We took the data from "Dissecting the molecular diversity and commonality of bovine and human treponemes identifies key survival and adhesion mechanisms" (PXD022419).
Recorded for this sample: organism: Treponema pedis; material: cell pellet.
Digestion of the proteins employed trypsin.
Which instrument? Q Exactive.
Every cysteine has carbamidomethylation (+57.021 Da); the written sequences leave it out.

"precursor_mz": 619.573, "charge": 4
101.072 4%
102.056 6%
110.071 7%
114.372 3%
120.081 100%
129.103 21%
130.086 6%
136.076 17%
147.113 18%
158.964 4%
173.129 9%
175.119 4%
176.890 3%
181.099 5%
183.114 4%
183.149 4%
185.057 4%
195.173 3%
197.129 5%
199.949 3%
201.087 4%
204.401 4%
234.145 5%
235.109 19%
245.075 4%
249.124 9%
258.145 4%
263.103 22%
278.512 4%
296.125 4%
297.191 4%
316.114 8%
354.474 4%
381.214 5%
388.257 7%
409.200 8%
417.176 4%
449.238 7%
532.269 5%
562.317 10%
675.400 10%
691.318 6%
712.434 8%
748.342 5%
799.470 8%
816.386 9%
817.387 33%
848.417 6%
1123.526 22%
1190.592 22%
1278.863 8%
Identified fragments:
mz,ion
147.113,y1 +K
388.257,y3 +LQ
712.434,y7
799.470,y8 +S
1190.592,b10
129.103,y1-H2O
130.086,y1-NH3
258.145,y2-NH3
181.099,b3-H2O++
101.072,imm(Q)
110.071,imm(H)
120.081,imm(F)
136.076,imm(Y)
Best match: KSYFIQHSAQIDSGNSGGPLLQK, 60%; else anything else, 40%
Observed mass: 2474.263 Da